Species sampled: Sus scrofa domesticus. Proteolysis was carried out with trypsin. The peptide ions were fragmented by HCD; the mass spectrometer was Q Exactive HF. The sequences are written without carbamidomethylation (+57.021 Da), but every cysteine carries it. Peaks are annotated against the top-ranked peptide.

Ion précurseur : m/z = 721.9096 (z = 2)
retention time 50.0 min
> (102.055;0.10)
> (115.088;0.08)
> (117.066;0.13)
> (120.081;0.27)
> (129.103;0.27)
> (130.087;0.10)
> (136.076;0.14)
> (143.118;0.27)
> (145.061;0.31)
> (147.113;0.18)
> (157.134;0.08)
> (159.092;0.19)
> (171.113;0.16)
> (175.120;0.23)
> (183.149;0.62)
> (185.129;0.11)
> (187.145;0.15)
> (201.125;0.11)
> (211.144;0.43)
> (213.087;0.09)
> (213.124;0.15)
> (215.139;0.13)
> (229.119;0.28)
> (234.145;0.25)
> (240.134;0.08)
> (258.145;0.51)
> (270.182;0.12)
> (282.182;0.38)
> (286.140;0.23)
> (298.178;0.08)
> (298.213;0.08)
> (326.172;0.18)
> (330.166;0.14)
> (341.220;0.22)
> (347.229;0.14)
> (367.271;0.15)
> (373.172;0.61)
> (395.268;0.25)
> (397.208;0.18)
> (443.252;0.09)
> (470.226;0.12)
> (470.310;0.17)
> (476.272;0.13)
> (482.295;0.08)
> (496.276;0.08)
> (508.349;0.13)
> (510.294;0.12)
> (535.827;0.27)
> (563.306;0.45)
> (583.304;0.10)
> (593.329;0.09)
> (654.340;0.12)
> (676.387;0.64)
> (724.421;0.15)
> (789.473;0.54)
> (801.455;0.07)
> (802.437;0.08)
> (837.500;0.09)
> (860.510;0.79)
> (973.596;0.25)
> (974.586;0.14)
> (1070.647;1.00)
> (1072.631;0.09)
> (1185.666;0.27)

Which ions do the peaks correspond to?
E immonium 102.055, a2 117.066, y1-H2O 129.103, y1-NH3 130.087, internal GL-CO 143.118, b2 145.061, y1 147.113, internal LA-CO 157.134, internal GL 171.113, internal PL-CO 183.149, internal LA 185.129, internal LS 201.125, internal PL 211.144, internal DP 213.087, internal LD 229.119, y2 234.145, b3-H2O 240.134, b3 258.145, internal PLA 282.182, internal GLD 286.140, internal LAI 298.213, internal LDP 326.172, internal LSE 330.166, y3 347.229, b4 373.172, internal PLAI 395.268, internal DPLA 397.208, internal ILSE 443.252, b5 470.226, y4 476.272, internal PLAIL 508.349, y10^2 535.827, y5 563.306, b6 583.304, b7 654.340, y6 676.387, y7 789.473, y8 860.510, y9 973.596, y10 1070.647, y11 1185.666

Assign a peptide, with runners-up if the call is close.
SGLDPLAILSEISK 0.99